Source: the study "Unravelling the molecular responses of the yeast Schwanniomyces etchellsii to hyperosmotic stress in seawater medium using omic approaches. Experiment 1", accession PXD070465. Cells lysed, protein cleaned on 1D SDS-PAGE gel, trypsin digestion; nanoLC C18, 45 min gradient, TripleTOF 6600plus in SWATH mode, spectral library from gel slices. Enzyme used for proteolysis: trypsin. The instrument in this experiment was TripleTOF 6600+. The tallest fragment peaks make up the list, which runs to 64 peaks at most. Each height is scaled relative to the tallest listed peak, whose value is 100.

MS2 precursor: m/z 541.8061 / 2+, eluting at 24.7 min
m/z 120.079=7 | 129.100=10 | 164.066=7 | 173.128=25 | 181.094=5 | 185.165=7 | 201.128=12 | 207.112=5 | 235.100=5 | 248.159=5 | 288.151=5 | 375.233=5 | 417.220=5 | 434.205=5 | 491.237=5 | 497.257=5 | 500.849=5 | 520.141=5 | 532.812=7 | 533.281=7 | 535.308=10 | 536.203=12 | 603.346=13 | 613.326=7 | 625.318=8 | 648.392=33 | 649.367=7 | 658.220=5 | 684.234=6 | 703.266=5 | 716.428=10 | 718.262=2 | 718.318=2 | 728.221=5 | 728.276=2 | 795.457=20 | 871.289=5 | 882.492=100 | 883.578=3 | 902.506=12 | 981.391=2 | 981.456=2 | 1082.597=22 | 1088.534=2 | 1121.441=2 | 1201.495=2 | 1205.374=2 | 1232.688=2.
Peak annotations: 120.079 imm(F), 129.100 y1-H2O, 173.128 a2, 248.159 y2, 288.151 b3, 417.220 b4-H2O, 532.812 p-H2O++, 535.308 y5, 648.392 y6, 649.367 b6, 795.457 y7, 882.492 y8
Best match: SLSFLTSVTK
Reliability: 99%
Elemental formula: C49H83N11O16
Monoisotopic mass: 1081.6019 Da
Explained intensity: 52%
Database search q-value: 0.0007
Precursor neutral mass: 1081.598 Da
Order taken from the database: S1-L2, S7-V8, T9-K10